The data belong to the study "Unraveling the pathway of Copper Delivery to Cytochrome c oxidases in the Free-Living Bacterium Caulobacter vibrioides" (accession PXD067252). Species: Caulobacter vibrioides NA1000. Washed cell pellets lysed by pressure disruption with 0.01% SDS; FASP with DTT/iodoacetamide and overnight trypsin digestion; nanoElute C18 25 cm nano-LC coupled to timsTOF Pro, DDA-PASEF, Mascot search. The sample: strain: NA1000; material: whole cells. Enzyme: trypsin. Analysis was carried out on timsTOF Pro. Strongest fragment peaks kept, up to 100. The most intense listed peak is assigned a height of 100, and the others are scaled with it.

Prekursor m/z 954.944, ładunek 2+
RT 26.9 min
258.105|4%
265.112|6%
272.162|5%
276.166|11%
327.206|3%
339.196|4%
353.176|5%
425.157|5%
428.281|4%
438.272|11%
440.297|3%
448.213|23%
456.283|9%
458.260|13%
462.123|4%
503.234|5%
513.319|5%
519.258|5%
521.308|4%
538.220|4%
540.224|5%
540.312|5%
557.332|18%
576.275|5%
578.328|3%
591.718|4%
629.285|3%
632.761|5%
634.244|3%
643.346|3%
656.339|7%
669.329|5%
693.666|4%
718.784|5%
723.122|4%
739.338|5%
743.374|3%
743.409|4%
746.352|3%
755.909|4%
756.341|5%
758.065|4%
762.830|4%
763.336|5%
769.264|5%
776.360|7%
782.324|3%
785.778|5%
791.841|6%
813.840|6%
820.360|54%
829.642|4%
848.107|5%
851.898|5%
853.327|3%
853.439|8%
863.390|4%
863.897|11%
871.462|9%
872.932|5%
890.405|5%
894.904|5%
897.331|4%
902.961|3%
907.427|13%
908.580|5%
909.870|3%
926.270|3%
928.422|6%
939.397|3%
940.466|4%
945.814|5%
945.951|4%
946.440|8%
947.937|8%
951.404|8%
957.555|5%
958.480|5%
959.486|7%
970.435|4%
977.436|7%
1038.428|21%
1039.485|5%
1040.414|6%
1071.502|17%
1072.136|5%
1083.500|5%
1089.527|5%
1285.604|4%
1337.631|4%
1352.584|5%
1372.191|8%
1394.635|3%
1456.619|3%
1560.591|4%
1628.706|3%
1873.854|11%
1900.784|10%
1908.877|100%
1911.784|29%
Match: LAVTATGQESMPM[+15.9949]GAGDTR, probability 99%
Modified residues: oxidation on M13
Monoisotopic mass: 1907.8717 Da
Share of listed intensity explained: 46%
Measured neutral mass: 1907.873 Da
Residues whose order the peaks leave open: L1-T4, G7-E9, P12-M13, G16-D17, T18-R19
Fragment assignments: 276.17 [y_2 +TR], 448.21 [y_4 +GD], 519.26 [y_5 +A], 576.28 [y_6 +G], 820.36 [y_8 +PM[+15.9949]], 951.40 [y_9 +M], 1038.43 [y_10 +S], 1352.58 [y_13 +GQE], 762.83 [y_15^2+ +AT], 456.28 [b_5], 557.33 [b_6 +T], 871.46 [b_9 +GQE], 958.48 [b_10 +S], 1089.53 [b_11 +M], 718.78 [y_14-17^2+], 438.27 [b_5-18], 853.44 [b_9-18], 940.47 [b_10-18], 1071.50 [b_11-18], 945.95 [parent-18^2+], 946.44 [parent-17^2+], 1908.88 [parent], 272.16 [internal-AVT], 763.34 [y_15^2+ iso1]